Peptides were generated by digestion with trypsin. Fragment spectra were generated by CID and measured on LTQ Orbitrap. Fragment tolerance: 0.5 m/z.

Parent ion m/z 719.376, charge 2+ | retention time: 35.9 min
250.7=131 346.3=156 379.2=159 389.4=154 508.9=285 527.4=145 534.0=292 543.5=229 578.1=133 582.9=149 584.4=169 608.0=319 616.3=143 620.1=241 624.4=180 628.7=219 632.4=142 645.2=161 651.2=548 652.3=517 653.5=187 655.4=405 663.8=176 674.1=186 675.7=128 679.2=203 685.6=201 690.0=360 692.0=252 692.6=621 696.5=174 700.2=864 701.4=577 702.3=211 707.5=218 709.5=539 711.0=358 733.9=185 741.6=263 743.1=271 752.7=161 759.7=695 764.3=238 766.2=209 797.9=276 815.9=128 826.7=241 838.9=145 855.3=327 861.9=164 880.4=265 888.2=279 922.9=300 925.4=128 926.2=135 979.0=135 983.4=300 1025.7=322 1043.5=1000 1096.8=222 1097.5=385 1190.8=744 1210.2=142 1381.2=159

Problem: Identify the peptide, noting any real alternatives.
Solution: ININKPLSYFDN
Estimated probability: 0.99

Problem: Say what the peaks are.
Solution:
m/z 645.2: y5
m/z 855.3: y7
m/z 880.4: b8
m/z 983.4: y8
m/z 1043.5: b9
m/z 1097.5: y9